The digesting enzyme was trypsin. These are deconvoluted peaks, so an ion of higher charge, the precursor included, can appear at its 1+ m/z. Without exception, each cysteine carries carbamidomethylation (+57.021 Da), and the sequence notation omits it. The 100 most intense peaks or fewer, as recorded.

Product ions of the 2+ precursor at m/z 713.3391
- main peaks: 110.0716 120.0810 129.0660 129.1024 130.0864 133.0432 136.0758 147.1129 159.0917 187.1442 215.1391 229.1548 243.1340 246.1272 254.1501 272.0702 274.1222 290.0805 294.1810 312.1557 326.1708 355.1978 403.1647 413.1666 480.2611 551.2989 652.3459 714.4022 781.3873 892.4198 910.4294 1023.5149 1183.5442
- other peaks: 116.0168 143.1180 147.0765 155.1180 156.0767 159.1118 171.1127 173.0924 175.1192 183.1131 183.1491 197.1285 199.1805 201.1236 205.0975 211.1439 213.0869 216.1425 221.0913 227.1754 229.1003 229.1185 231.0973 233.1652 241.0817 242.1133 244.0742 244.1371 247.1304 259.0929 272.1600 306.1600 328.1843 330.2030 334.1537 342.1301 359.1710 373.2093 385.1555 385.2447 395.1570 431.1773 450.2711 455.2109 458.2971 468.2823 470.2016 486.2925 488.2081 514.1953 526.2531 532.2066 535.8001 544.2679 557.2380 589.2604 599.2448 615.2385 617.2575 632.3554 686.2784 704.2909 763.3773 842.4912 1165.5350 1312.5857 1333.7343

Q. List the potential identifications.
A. IECLEETAWFK (99%)

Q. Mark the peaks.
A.
- imm F, 120.0810
- y1-H2O, 129.1024
- y1-NH3, 130.0864
- imm C(cam), 133.0432
- y1, 147.1129
- imm W, 159.0917
- int TA, 173.0924
- int ET-H2O, 213.0869
- a2, 215.1391
- a2+i, 216.1425
- int ET, 231.0973
- int EE-H2O, 241.0817
- b2, 243.1340
- b2+i, 244.1371
- int CL-CO, 246.1272
- int CL-CO+i, 247.1304
- int EE, 259.0929
- int EC-H2O, 272.0702
- int CL, 274.1222
- int EC, 290.0805
- y2, 294.1810
- int WF-CO, 306.1600
- int WF, 334.1537
- int TAW, 359.1710
- b3-H2O, 385.1555
- b3, 403.1647
- int EETA, 431.1773
- y3, 480.2611
- int ECLE, 532.2066
- y4, 551.2989
- y5, 652.3459
- y6-H2O, 763.3773
- y6, 781.3873
- y7-H2O, 892.4198
- y7, 910.4294
- y8, 1023.5149
- y9-H2O, 1165.5350
- y9, 1183.5442
- y10, 1312.5857

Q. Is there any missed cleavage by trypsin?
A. Missed sites: 0.

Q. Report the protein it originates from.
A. 2-(3-amino-3-carboxypropyl)histidine synthase subunit 2 (LOC118270826, A0A9R0EKY6, Spodoptera frugiperda), residues 240 to 250 (other genes whose proteins hold it: 1).

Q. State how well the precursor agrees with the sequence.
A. The mass error is -0.7 ppm, as the calculated m/z is 713.3396.